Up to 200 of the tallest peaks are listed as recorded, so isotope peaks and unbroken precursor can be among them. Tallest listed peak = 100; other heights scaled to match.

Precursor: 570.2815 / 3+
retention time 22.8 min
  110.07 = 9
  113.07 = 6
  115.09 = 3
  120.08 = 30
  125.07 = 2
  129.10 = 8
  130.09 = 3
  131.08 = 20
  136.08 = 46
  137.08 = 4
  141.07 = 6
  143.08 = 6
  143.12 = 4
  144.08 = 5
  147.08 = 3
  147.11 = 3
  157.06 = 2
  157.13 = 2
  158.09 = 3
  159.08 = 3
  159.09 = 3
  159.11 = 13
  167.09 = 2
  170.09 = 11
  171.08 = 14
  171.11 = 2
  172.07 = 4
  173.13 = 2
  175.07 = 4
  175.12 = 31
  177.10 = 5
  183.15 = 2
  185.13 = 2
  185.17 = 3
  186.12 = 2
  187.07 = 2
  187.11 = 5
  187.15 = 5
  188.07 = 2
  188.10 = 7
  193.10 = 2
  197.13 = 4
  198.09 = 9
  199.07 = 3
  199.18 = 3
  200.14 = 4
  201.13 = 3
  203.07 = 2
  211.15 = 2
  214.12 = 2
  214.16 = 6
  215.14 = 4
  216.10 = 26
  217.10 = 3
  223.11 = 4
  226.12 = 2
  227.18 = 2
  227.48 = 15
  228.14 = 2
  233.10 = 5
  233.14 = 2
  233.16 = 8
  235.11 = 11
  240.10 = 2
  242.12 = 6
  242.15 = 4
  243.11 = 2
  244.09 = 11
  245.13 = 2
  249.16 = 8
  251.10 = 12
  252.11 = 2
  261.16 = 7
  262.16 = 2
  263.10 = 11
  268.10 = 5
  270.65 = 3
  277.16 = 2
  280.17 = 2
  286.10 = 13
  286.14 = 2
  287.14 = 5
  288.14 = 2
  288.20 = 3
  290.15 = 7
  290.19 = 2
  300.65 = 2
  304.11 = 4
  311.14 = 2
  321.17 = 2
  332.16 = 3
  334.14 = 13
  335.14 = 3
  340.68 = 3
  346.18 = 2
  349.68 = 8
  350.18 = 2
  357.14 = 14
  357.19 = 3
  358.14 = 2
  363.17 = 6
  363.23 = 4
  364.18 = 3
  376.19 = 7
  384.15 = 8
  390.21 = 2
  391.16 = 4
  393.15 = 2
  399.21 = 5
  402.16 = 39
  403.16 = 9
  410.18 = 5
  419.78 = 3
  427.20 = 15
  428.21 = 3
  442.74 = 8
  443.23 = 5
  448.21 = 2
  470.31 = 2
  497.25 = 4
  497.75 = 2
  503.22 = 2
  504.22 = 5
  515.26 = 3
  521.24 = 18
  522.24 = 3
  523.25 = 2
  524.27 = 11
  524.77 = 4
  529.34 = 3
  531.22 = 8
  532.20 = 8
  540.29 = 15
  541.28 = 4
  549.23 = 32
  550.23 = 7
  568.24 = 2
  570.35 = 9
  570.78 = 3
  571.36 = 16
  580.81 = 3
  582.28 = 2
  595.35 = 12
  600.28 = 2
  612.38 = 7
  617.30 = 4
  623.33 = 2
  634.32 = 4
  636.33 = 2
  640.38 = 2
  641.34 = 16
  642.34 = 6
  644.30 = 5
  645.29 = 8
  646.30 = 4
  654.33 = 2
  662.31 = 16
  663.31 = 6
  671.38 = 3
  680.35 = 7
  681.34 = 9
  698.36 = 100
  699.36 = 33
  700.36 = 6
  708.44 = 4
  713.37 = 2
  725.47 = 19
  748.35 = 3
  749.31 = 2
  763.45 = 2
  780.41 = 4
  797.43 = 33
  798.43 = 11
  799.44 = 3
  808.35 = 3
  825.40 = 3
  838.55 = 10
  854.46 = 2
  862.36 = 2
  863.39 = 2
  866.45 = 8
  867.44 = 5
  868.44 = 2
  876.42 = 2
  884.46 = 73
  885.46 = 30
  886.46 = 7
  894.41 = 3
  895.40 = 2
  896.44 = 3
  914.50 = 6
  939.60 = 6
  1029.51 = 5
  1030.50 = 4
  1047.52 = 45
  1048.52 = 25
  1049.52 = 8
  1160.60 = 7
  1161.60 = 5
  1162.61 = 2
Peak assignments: y1 175.12, y2 290.15, y3 427.20, y4 540.29, y4++ 270.65, y5 641.34, y5++ 321.17, y6 698.36, y6++ 349.68, y7 797.43, y7++ 399.21, y8 884.46, y8++ 442.74, y9 1047.52, y9++ 524.27, y10 1160.60, y10++ 580.81, y11++ 654.33, b1 159.08, b2 216.10, b3 287.14, b4 402.16, b5 549.23, b6 662.31, y1-NH3 158.09, y3-NH3 410.18, y5-H2O 623.33, y6-H2O 680.35, y6-NH3 681.34, y6-H2O++ 340.68, y7-NH3 780.41, y7-H2O++ 390.21, y8-H2O 866.45, y8-NH3 867.44, y9-H2O 1029.51, y9-NH3 1030.50, y9-H2O++ 515.26, b2-H2O 198.09, b4-H2O 384.15, b5-H2O 531.22, b6-H2O 644.30, b8-H2O 894.41, a1 131.08, a2 188.10, a5 521.24, a6 634.32, int. SV-CO 159.11, int. AD 187.07, int. SV 187.11, int. TL-CO 187.15, int. TL-H2O 197.13, int. TL 215.14, int. FL-CO 233.16, int. DF-CO 235.11, int. GAD 244.09, int. LY-CO 249.16, int. YS 251.10, int. FL 261.16, int. DF 263.10, int. LY 277.16, int. ADF 334.14, int. DFL 376.19, int. GADF 391.16, H immonium 110.07, F immonium 120.08, Y immonium 136.08, Y immonium 13C 137.08, b2 13C 217.10, int. YS 13C 252.11, int. FL 13C 262.16, b3 13C 288.14, int. ADF 13C 335.14, b4 13C 403.16, y3 13C 428.21, y8++ 13C 443.23, a5 13C 522.24, y9++ 13C 524.77, b5 13C 550.23, y5 13C 642.34, b6 13C 663.31, y6 13C 699.36, y6 13C2 700.36, y7 13C 798.43, y7 13C2 799.44, y8-NH3 13C 868.44, y8 13C 885.46, y8 13C2 886.46, b8-H2O 13C 895.40, y9 13C 1048.52, y9 13C2 1049.52, y10 13C 1161.60, y10 13C2 1162.61
Proposed sequence: (+57.02)-TGADFLYSVGTLHDR
Assignment confidence: 0.75

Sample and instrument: Digestion: trypsin. For these measurements the instrument was Q Exactive HF and fragmentation was done by HCD.